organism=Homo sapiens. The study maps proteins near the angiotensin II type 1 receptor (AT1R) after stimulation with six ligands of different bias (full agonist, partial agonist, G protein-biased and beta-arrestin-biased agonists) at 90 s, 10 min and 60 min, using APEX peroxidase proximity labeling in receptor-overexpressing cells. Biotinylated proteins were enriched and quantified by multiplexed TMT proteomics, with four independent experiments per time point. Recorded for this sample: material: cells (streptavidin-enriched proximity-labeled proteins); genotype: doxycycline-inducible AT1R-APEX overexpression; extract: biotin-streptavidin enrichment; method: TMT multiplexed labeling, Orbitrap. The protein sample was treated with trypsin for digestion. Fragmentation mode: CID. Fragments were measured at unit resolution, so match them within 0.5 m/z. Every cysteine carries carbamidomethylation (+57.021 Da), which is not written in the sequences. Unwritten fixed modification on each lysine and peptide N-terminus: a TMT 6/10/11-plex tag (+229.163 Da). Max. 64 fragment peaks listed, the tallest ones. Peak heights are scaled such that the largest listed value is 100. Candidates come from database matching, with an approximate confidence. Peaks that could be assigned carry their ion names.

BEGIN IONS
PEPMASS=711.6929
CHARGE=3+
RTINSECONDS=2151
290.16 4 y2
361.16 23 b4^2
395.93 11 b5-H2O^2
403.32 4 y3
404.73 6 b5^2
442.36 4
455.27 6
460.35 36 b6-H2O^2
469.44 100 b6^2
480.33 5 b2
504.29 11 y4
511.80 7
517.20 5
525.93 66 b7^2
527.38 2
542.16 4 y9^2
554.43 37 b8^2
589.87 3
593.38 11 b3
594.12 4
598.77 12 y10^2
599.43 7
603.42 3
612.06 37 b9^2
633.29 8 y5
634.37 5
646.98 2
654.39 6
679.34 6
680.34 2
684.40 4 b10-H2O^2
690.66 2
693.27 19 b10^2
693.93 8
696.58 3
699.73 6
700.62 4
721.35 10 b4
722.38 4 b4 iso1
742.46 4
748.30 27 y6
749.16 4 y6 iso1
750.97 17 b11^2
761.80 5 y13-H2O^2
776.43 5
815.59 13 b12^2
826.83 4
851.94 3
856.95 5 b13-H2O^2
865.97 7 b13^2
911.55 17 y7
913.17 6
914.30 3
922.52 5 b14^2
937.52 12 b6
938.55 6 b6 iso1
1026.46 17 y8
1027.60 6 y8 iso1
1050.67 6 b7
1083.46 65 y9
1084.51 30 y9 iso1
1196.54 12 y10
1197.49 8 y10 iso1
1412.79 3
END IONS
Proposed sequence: HLLQSEIGDYDETLDR
Confidence: confident
PTMs: only the fixed ones; Chemical formula: C89[13C]4H146N23[15N]O33; Calculated monoisotopic mass: 2132.0589 Da; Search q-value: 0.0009; Measured neutral mass: 2132.057 Da; Cleavage: one end was not made by the enzyme; Order taken from the database: H1-L2, D15-R16